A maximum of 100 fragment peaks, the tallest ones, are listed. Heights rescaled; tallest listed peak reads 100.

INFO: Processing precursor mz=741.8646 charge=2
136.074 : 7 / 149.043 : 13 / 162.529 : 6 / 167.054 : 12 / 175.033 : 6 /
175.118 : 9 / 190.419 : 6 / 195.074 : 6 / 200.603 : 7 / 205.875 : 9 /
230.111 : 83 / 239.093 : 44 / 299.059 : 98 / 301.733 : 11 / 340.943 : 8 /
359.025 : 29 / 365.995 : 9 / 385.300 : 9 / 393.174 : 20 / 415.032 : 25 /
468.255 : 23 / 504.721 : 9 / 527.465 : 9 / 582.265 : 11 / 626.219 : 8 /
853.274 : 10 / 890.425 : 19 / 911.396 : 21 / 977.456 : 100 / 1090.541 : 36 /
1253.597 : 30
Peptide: TQYISSINNESAR (90%)
Modified residues: none; Monoisotopic mass: 1481.7110 Da; Precursor error: +2.4 ppm; Intensity explained: 44%; Bonds covered: 5 of 12; Residues whose order the peaks leave open: T1-Q2, S6-A12
Ion assignments: 175.118 y1 +R; 890.425 y8; 977.456 y9 +S; 1090.541 y10 +I; 1253.597 y11 +Y; 230.111 b2 +TQ; 393.174 b3 +Y; 136.074 imm(Y)

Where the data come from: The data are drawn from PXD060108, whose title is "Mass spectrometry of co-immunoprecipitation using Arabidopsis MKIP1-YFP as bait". Taxonomy: Arabidopsis thaliana. Soluble leaf proteins immunoprecipitated with anti-YFP µMACS beads; TCA precipitation, microwave trypsin digestion, optional Phoenix cleanup; nanoAcquity C18 90-min gradient, Q Exactive DDA top12 HCD; MaxQuant. Recorded for this sample: strain: Col-0; extract: anti-YFP co-immunoprecipitate. enzyme=trypsin. The instrument used was Q Exactive. Peaks come from MaxQuant's processed lists, in which most multiply charged fragments are given as 1+.